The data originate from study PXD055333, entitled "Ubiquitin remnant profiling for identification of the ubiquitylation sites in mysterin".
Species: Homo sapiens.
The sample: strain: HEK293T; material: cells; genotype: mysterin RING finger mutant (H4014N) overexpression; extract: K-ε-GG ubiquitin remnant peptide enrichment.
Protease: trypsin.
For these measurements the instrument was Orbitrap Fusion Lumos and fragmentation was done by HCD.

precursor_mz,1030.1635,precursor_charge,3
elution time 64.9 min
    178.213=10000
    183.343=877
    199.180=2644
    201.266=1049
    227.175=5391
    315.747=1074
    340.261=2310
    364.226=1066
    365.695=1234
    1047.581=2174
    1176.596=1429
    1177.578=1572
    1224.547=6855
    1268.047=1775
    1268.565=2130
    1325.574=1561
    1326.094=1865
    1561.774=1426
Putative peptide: ILLVDSPGMGNADDEQQEEGTSSK[GG]QVVK (80%); alternatively ILLVDSPGMGNADDEQQEEGTSSKQVVK[GG] (5%)
The site of the modification is ambiguous.
Taxon: Homo sapiens
Fragment ions (top candidate): 199.180 is a2+; 227.175 is b2+; 340.261 is b3+; 1047.581 is y9+; 1224.547 is y22++; 1268.047 is y23++; 1325.574 is y24++; 1561.774 is y13+